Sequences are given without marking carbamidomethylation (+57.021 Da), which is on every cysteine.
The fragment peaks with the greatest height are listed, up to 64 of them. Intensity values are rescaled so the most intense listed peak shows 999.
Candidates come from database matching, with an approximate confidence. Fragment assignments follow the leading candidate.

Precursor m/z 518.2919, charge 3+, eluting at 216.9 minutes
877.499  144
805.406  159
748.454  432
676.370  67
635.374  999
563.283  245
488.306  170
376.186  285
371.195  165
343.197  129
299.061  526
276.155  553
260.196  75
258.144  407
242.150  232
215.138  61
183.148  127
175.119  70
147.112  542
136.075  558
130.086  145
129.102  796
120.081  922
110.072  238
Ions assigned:
147.11: y1 +K
260.20: y2 +I
488.31: y4 +DL
635.37: y5 +F
748.45: y6 +I
877.50: y7 +E
563.28: b5
676.37: b6 +L
805.41: b7 +E
129.10: y1-H2O
130.09: y1-NH3
258.14: int. KE
376.19: int. IFD
120.08: immonium F
136.08: immonium Y
Proposed sequence: YKEAALEIFDLIK - 99%
Elemental formula: C74H117N15O21 | Monoisotopic mass: 1551.8548 Da | Mass error: -0.6 ppm | Share of listed intensity explained: 74% | Bonds covered: 7 of 12 | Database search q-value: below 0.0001 | From protein: Uncharacterized protein (PP_1246, Q88NG3) | Position in protein: 362-374

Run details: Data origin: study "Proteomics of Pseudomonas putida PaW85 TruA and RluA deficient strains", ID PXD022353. The material is from Pseudomonas putida KT2440. The enzyme used for digestion was trypsin. The spectra were recorded on LTQ Orbitrap XL.